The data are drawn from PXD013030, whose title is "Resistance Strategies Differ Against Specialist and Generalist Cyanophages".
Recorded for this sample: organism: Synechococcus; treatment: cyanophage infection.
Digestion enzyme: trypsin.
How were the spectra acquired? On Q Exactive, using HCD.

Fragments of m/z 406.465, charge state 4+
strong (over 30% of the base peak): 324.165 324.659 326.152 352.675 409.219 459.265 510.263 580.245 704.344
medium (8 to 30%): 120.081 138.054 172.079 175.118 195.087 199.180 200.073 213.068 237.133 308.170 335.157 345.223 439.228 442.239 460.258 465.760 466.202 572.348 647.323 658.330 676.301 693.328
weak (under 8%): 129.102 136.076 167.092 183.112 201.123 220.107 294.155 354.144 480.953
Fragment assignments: 175.12 = y1, 439.23 = y3, 510.26 = y4, 647.32 = y5, 324.17 = y5 2+, 704.34 = y6, 352.68 = y6 2+, 409.22 = y7 2+, 465.76 = y8 2+, 237.13 = b2, 294.16 = b3, 466.20 = b5, 580.25 = b6, 693.33 = b7, 676.30 = b7-NH3, 167.09 = internal HG-CO, 195.09 = internal HG, 308.17 = internal IGH, 136.08 = Imm-Y
Peptide call: VHGN(deam)GNLLIGHAYTR
Reliability: very likely
Other possibilities: none found
Modified residues: deamidation on N4 | Formula: C71H111N23O21 | Theoretical neutral mass: 1621.8325 Da | Intensity explained: 52% | Bond coverage: 11 of 14 | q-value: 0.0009